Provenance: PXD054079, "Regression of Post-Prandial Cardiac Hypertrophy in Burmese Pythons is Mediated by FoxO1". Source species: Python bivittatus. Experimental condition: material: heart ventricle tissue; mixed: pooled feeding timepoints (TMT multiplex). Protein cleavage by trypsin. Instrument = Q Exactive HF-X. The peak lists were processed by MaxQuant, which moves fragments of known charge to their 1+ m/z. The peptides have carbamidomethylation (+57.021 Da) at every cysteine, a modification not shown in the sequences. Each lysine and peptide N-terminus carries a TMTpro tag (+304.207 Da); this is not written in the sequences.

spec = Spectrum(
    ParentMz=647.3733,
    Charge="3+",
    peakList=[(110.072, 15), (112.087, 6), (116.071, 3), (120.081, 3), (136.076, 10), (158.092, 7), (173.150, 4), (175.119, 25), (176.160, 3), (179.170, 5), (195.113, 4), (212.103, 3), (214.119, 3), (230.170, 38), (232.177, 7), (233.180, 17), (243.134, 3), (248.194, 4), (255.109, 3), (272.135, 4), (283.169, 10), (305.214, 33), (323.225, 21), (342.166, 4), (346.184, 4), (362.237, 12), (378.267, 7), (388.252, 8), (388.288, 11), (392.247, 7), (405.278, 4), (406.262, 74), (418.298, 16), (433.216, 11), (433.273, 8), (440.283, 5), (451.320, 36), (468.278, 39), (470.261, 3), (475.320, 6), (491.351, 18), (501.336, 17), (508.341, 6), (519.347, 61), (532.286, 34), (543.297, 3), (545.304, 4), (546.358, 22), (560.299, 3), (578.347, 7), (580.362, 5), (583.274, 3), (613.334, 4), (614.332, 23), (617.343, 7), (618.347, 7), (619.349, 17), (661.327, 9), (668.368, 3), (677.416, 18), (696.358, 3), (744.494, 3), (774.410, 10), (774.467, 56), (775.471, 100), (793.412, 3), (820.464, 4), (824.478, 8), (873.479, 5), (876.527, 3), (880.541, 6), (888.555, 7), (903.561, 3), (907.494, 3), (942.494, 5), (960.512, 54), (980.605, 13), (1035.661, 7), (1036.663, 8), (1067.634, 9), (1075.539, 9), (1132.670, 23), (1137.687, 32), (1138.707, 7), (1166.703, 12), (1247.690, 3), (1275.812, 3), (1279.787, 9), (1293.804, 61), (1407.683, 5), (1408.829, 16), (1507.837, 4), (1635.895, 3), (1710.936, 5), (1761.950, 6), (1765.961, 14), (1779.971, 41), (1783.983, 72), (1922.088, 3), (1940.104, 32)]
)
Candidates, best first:
* QKDSVLEVSGNR, probability 99%
Calculated monoisotopic mass: 1939.0984 Da; Mass error: -0.2 ppm; Matched intensity: 23%; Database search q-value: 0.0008; Protein match: LIM domain-binding protein 3-like isoform X1 (LOC103060090, A0A9F5MYT2); Protein positions: 106-117; Taxon: Python bivittatus; Cleavage: one end was not made by the enzyme; Order taken from the database: G10-N11
Peaks accounted for: 112.087 = immonium R-NH3; 158.092 = y1-NH3+; 175.119 = y1+; 272.135 = y2-NH3+; 305.214 = whole tag; 346.184 = y3+; 405.278 = a1+; 433.216 = y4+; 433.273 = b1+; 532.286 = y5+; 661.327 = y6+; 774.410 = y7+; 873.479 = y8+; 942.494 = y9-H2O+; 960.512 = y9+; 980.605 = b3+; 1067.634 = b4+; 1075.539 = y10+; 1138.707 = a5+; 1166.703 = b5+; 1279.787 = b6+; 1408.829 = b7+; 1507.837 = y11+; 1940.104 = parent+